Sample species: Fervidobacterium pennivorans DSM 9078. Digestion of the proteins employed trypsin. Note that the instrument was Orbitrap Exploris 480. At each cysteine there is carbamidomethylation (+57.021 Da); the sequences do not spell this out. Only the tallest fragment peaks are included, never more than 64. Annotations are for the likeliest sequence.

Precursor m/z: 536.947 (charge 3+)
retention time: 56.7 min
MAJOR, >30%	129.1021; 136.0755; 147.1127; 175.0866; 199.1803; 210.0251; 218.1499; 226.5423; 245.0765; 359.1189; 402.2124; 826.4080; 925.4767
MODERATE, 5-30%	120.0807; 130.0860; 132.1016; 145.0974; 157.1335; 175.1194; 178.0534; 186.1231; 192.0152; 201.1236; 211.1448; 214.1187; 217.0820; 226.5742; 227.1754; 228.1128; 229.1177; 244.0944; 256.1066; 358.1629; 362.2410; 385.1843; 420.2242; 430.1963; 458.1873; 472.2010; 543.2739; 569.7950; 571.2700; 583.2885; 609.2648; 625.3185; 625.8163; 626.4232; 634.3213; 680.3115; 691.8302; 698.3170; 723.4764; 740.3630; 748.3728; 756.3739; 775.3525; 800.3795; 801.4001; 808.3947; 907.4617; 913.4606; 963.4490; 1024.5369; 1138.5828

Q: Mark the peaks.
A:
m/z 147.1127: y1
m/z 218.1499: y2
m/z 420.2242: y3
m/z 583.2885: y4
m/z 698.3170: y5
m/z 826.4080: y6
m/z 925.4767: y7
m/z 1024.5369: y8
m/z 1138.5828: y9
m/z 569.7950: y9^2+
m/z 634.3213: y10^2+
m/z 691.8302: y11^2+
m/z 748.3728: y12^2+
m/z 227.1754: b2
m/z 129.1021: y1-18
m/z 130.0860: y1-17
m/z 201.1236: y2-17
m/z 402.2124: y3-18
m/z 680.3115: y5-18
m/z 808.3947: y6-18
m/z 907.4617: y7-18
m/z 625.3185: y10-18^2+
m/z 199.1803: a2
m/z 186.1231: NV-28 internal
m/z 214.1187: NV internal
m/z 217.0820: DE-28 internal
m/z 229.1177: LD internal
m/z 244.0944: EN internal
m/z 245.0765: DE internal
m/z 358.1629: LDE internal
m/z 359.1189: DEN internal
m/z 458.1873: DENV internal
m/z 472.2010: LDEN internal
m/z 609.2648: KDYW[Oxidation] internal
m/z 136.0755: immonium Y
m/z 625.8163: y10-18^2+ isotope

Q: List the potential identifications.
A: {"ILDENVVKDYW[Oxidation]AK": "90%"}

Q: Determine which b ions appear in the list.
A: b2.